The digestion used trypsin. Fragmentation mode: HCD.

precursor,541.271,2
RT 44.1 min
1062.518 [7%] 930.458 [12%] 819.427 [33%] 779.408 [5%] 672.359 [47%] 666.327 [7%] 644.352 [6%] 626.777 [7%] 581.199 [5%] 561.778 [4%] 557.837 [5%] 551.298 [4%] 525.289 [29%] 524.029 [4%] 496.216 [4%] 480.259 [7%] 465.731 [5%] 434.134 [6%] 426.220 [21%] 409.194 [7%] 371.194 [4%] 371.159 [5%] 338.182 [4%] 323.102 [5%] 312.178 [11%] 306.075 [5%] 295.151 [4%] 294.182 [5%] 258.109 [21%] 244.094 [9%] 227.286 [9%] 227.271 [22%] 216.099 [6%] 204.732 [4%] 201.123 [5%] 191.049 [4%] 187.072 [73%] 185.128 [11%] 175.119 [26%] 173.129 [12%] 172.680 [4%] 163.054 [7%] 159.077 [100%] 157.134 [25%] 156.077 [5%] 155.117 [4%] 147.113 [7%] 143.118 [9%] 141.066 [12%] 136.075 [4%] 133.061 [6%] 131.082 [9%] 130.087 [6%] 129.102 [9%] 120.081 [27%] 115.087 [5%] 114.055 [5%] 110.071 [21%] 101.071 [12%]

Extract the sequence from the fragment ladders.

The precursor has m/z 541.271 and charge 2+, which gives a neutral mass of 1080.527 Da.

y ladder from the C-terminus, baseline water + proton = 19.018:
y1 147.113: +128.095 = K
y2 294.182: +147.069 = F
y3 480.259: +186.077 = W
y4 551.298: +71.039 = A
y5 666.327: +115.029 = D
y6 779.408: +113.081 = L/I
Whole peptide (MH+) minus the last y ion: 302.13 = residues left unassigned

b ladder from the N-terminus, baseline proton = 1.007:
b2 159.077: +158.070 = possibly A + S, or G + T
b3 216.099: +57.022 = G

Given the precursor mass, the b ion at 216.099 and the y ion at 779.408 break bonds that are 87.03 apart: S

So far the sequence reads <gap 158.070>GSLDAWFK, with masses in place of the unread parts. Read L as L or I.

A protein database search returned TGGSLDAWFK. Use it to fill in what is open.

The gap of 158.070 is TG, calculated 158.069.
Its calculated mass is 1080.524 Da, and the precursor gives 1080.527.

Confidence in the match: 0.99
Peak labels: b(2) = 159.08, imm(F) = 120.08, b(2)-H2O = 141.07, a(2) = 131.08, y(1)-H2O = 129.10, y(5) = 666.33, y(3) = 480.26, y(1) = 147.11, y(1)-NH3 = 130.09, b(3) = 216.10, y(2) = 294.18, y(6) = 779.41, y(4) = 551.30